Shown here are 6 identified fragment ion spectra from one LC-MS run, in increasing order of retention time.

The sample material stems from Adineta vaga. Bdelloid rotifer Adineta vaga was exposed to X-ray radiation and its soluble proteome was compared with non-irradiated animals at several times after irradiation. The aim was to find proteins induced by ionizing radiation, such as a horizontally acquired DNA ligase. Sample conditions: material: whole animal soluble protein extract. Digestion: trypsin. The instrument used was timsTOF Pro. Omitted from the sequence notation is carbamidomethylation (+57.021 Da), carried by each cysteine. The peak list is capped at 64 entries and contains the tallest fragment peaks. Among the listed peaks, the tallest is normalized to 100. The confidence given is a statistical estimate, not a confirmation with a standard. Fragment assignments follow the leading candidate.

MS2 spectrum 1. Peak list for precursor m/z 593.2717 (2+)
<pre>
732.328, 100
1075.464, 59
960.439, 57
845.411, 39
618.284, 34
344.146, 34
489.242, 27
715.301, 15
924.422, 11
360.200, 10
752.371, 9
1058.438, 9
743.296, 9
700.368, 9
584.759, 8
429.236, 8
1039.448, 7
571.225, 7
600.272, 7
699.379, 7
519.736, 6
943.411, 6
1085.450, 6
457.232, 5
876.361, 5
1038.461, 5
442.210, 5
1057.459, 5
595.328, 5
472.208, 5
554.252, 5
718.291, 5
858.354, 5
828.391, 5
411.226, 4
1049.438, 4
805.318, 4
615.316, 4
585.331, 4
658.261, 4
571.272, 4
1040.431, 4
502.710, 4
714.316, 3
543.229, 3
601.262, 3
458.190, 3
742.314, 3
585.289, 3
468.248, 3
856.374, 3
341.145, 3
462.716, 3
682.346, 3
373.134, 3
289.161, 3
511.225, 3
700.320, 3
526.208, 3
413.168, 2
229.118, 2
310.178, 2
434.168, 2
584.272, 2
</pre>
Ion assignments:
310.178	y_2
468.248	y_4
615.316	y_5
752.371	y_6
924.422	y_8
462.716	y_8(2+)
1038.461	y_9
519.736	y_9(2+)
434.168	b_4
571.225	b_5
718.291	b_6
805.318	b_7
876.361	b_8
511.225	y_9-NH3(2+)
858.354	b_8-H2O
543.229	a_5
584.272	parent-H2O(2+)
584.759	parent-NH3(2+)
Rank 1: FNGDHFSAYK
Chance of being right: 90%
Chemical formula: C55H72N14O16 | Mass error: +3.2 ppm | Backbone bonds with an ion: 7 of 9 | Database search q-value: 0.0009 | Observed mass: 1184.529 Da | Stretches of unproven order: G3-D4, Y9-K10

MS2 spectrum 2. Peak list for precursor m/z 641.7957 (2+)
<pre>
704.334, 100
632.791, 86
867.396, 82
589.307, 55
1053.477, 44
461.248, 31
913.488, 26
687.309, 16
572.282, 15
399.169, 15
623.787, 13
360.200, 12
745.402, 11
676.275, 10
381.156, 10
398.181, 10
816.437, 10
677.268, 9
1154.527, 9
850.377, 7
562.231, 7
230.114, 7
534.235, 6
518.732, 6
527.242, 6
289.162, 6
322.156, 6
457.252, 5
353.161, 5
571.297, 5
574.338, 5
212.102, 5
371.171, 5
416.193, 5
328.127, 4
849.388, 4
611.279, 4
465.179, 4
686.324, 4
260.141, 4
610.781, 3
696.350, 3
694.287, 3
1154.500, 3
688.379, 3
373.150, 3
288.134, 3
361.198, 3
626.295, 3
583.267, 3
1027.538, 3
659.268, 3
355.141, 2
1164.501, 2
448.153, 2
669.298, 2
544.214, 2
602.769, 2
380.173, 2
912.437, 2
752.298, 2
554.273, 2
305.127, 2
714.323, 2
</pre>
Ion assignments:
289.162	y_2
360.200	y_3
461.248	y_4
589.307	y_5
704.334	y_6
867.396	y_7
1053.477	y_8
527.242	y_8(2+)
1154.527	y_9
230.114	b_2
416.193	b_3
694.287	b_5
571.297	y_5-H2O
572.282	y_5-NH3
686.324	y_6-H2O
687.309	y_6-NH3
849.388	y_7-H2O
850.377	y_7-NH3
518.732	y_8-NH3(2+)
212.102	b_2-H2O
398.181	b_3-H2O
399.169	b_3-NH3
562.231	b_4-NH3
676.275	b_5-H2O
632.791	parent-H2O(2+)
260.141	internal TW-CO
288.134	internal TW
465.179	internal WYD
Rank 1: QTWYDQTANR
Chance of being right: 99%
Chemical formula: C55H79N17O19 | Mass error: +2.4 ppm | Backbone bonds with an ion: 8 of 9 | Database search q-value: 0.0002 | Observed mass: 1281.577 Da | Stretches of unproven order: N9-R10

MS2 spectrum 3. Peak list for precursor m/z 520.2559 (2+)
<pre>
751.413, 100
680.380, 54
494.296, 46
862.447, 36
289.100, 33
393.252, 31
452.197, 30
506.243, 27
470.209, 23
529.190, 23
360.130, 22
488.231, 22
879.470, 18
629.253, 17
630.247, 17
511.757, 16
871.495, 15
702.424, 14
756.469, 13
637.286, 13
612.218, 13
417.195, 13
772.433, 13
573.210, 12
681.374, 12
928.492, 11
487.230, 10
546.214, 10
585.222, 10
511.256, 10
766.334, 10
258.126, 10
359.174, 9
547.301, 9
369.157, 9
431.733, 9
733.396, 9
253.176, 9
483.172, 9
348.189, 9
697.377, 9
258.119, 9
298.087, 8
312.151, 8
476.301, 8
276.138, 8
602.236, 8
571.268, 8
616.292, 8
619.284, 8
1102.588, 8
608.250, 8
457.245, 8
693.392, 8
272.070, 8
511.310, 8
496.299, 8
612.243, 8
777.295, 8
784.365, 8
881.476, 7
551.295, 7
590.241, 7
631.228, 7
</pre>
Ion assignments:
393.252	y_3
494.296	y_4
680.380	y_5
751.413	y_6
879.470	y_7
289.100	b_2
360.130	b_3
546.214	b_4
733.396	y_6-H2O
862.447	y_7-NH3
431.733	y_7-NH3(2+)
272.070	b_2-NH3
529.190	b_4-NH3
629.253	b_5-H2O
777.295	b_6-NH3
511.256	parent-H2O(2+)
348.189	internal TFV
359.174	internal AWT
487.230	internal QAWT
506.243	internal AWTF
Rank 1: CQAWTFVK
Chance of being right: 98%
Chemical formula: C48H70N12O12S | Mass error: +1.5 ppm | Backbone bonds with an ion: 5 of 7 | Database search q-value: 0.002 | Observed mass: 1038.497 Da | Stretches of unproven order: F6-K8

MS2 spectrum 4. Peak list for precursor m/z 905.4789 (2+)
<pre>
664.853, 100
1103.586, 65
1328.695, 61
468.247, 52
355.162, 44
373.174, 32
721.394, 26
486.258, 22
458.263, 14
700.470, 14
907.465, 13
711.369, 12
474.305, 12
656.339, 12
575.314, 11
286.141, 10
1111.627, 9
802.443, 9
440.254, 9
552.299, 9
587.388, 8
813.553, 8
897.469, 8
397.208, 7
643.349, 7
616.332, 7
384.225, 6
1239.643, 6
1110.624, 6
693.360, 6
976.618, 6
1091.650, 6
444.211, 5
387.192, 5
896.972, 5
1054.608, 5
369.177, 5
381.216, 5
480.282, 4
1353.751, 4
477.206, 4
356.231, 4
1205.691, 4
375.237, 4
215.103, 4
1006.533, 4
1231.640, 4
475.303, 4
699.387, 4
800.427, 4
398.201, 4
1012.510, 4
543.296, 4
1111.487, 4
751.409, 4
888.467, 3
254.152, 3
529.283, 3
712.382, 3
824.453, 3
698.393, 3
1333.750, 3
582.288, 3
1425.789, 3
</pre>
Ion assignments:
474.305	y_4
587.388	y_5
700.470	y_6
813.553	y_7
976.618	y_8
1091.650	y_9
1205.691	y_10
1333.750	y_11
477.206	b_4
751.409	y_13-NH3(2+)
896.972	parent-NH3(2+)
897.469	parent-NH3(2+) iso1
Rank 1: YQGQQNDYILLSLVR
Chance of being right: 90%
Chemical formula: C81H128N22O25 | Mass error: +0.6 ppm | Backbone bonds with an ion: 8 of 14 | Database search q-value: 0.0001 | Observed mass: 1808.943 Da | Stretches of unproven order: Y1-Q4, S12-R15

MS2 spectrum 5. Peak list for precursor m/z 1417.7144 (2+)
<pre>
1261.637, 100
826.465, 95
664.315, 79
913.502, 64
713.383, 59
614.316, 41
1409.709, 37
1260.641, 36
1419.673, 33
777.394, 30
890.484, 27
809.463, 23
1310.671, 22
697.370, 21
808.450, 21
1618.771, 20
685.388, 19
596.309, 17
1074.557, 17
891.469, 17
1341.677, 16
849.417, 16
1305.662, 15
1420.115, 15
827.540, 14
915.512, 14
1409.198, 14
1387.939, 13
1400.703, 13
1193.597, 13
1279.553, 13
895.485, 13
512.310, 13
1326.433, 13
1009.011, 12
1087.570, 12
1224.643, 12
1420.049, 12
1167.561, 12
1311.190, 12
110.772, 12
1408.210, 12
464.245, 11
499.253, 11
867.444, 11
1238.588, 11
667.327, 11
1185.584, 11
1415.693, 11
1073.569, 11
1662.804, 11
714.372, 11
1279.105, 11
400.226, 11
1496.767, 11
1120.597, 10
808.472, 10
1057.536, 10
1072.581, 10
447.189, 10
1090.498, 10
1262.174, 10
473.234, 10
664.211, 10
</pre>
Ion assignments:
664.315	y_6
777.394	y_7
890.484	y_8
1260.641	y_23(2+)
614.316	b_6
713.383	b_7
826.465	b_8
913.502	b_9
596.309	b_6-H2O
808.450	b_8-H2O
895.485	b_9-H2O
1120.597	b_11-H2O
685.388	a_7
1409.198	parent-NH3(2+)
512.310	internal PTTVI
1409.709	parent-NH3(2+) iso1
Rank 1: SQVPTTVISPQSNDYVLDLLGTTEEK
Chance of being right: 90%
Chemical formula: C123H200N30O46 | Mass error: -3.2 ppm | Backbone bonds with an ion: 8 of 25 | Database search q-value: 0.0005 | Observed mass: 2833.414 Da | Stretches of unproven order: S1-V3, P4-T6, P10-D18, G21-K26

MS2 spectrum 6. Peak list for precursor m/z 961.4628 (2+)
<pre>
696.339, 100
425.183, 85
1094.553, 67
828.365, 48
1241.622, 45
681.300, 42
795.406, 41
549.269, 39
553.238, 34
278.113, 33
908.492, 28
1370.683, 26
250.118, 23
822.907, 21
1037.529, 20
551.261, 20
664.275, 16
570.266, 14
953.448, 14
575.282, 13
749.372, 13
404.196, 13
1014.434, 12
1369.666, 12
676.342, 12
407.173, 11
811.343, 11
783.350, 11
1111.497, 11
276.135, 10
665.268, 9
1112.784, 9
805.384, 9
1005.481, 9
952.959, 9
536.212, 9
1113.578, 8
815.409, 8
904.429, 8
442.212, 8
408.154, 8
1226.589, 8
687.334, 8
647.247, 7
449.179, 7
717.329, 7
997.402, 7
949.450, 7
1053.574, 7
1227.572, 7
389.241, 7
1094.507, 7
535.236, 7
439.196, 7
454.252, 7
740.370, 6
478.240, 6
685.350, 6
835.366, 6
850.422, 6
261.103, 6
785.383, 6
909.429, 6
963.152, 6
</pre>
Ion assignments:
389.241	y_3
549.269	y_4
696.339	y_5
795.406	y_6
908.492	y_7
1037.529	y_8
1094.553	y_9
1241.622	y_10
1369.666	y_11
685.350	y_11(2+)
749.372	y_12(2+)
822.907	y_13(2+)
904.429	y_14(2+)
278.113	b_2
425.183	b_3
553.238	b_4
681.300	b_5
828.365	b_6
1014.434	b_8
1226.589	b_10
676.342	y_11-H2O(2+)
740.370	y_12-H2O(2+)
407.173	b_3-H2O
408.154	b_3-NH3
535.236	b_4-H2O
536.212	b_4-NH3
664.275	b_5-NH3
811.343	b_6-NH3
997.402	b_8-NH3
250.118	a_2
952.959	parent-NH3(2+)
276.135	internal FQ
439.196	internal YFQ
551.261	internal FQQF
Rank 1: NYFQQFGELVFCEIK
Chance of being right: 99%
Chemical formula: C90H128N20O25S | Mass error: +1.6 ppm | Backbone bonds with an ion: 12 of 14 | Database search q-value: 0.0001 | Observed mass: 1920.911 Da | Stretches of unproven order: E13-K15